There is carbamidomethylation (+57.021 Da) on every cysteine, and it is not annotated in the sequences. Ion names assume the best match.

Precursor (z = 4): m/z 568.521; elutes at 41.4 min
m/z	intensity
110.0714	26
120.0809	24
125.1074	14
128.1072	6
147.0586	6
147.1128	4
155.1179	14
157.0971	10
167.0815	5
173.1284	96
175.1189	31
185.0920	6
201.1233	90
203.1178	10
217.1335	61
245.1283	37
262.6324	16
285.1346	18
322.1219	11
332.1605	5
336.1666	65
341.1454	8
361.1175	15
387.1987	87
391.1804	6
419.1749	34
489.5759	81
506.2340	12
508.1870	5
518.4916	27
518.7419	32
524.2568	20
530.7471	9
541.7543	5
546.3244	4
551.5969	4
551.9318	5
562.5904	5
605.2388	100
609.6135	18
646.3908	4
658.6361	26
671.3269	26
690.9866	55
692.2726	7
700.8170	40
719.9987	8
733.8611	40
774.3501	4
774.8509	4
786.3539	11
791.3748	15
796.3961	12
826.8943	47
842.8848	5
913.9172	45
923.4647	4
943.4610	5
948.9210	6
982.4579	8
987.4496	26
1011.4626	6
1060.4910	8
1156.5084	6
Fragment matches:
mz,ion
175.12,y1+ +R
387.20,y3+ +PD
524.26,y4+ +H
262.63,y4++
671.33,y5+ +F
336.17,y5++
786.35,y6+ +D
1011.46,y8+ +PQ
506.23,y8++
541.75,y9++ +A
733.86,y12++ +IRD
489.58,y12+++
791.37,y13++ +D
826.89,y14++ +A
551.60,y14+++
157.10,b1+ +(+43.01)-L
982.46,b17-H2O++
332.16,int(SPF)
341.15,int(PQD)
110.07,imm. H
120.08,imm. F
551.93,y14+++ iso1
Top candidate: (+43.01)-LSPFMADIRDAPQDFHPDR 0.99
Molecular formula: C99H147N29O31S; Calculated monoisotopic mass: 2270.0539 Da; Cleavages seen: 11 of 18; From protein: Filamin-A (FLNA, P21333); Location: 656-674; Taxon: Homo sapiens; Neutral mass: 2270.055 Da; Residues the ladder does not order: S2-M5, I8-D10, P12-Q13, P17-D18

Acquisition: The specimen is from Homo sapiens. Enzyme: trypsin. The spectra were recorded with HCD fragmentation.